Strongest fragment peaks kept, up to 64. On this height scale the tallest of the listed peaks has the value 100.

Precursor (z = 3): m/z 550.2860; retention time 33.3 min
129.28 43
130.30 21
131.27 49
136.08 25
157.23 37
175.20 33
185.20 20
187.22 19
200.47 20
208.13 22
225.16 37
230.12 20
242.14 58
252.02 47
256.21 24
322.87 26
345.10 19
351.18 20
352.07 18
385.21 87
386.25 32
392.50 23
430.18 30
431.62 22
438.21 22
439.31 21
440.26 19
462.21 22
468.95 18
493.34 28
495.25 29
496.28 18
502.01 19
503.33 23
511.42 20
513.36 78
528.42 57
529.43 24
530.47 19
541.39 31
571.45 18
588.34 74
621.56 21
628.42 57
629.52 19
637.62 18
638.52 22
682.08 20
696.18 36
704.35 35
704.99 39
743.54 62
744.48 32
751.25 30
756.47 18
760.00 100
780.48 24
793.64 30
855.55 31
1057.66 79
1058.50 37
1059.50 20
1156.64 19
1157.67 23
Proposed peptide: LQGGHVSNLDDQPLR
Estimated confidence: 99%
Mods: none
Calculated mass: 1647.8329 Da
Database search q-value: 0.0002
Species: Methylorubrum extorquens
Stretches of unproven order: L1-Q2, G3-H5, S7-N8, P13-L14
Peak annotations: 385.21 y(3), 1057.66 y(9), 513.36 y(4), 743.54 y(6), 242.14 b(2), 628.42 y(5), 1058.50 y(9) 13C, 157.23 y(1)-H2O, 704.35 y(13)++, 175.20 y(1), 386.25 y(3) 13C, 744.48 y(6) 13C, 793.64 b(8), 493.34 b(5), 638.52 y(11)-H2O++, 511.42 b(10)++, 629.52 y(5) 13C, 1156.64 y(10)

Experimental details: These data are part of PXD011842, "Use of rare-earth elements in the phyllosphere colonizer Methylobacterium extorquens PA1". Organism: Methylorubrum extorquens PA1. Digestion enzyme: trypsin. Which instrument and fragmentation? Orbitrap Fusion and HCD. MS2 resolution: low (0.5 m/z tolerance).